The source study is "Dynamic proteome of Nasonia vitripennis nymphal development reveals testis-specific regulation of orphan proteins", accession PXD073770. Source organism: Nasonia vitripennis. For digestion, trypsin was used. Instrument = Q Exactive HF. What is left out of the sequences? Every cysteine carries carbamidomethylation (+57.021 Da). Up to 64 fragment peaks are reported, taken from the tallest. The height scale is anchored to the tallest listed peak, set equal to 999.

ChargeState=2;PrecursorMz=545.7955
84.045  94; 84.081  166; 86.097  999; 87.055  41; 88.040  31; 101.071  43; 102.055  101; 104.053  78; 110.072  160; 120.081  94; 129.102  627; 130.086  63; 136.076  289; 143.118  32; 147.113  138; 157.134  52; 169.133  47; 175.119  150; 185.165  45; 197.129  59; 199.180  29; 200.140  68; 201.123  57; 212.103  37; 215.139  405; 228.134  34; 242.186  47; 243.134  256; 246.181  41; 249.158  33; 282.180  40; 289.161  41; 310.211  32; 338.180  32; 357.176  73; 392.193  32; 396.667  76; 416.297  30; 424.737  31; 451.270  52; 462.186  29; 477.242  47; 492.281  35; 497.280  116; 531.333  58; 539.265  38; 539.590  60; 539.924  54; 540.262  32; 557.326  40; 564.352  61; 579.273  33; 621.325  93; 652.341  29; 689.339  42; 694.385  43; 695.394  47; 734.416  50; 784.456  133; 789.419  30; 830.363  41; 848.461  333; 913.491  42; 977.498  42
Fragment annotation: y(1) (147.113), y(2) (246.181), y(4) (492.281), y(5) (621.325), y(6) (734.416), y(7) (848.461), y(8) (977.498), b(2) (243.134), b(3) (357.176), y(1)-H2O (129.102), y(1)-NH3 (130.086), y(5)-CH4SO (557.326), y(7)-CH4SO (784.456), y(8)-CH4SO (913.491), a(2) (215.139), int NI-CO (200.140), int NI (228.134), immonium E-H2O (84.045), immonium K-NH3 (84.081), immonium L/I (86.097), immonium N (87.055), immonium E (102.055), immonium M (104.053)
Interpretation: LENIEM[Oxidation]VVK 99%
Calculated monoisotopic mass: 1089.5740 Da; Mass error: +2.2 ppm; Intensity explained: 63%; Cleavages seen: 7 of 8; Source protein: Xaa-Pro aminopeptidase ApepP (100115136, A0A7M7G1Z4); Position in protein: 532-540; Organism: Nasonia vitripennis; Precursor neutral mass: 1089.576 Da; Order taken from the database: M6-V7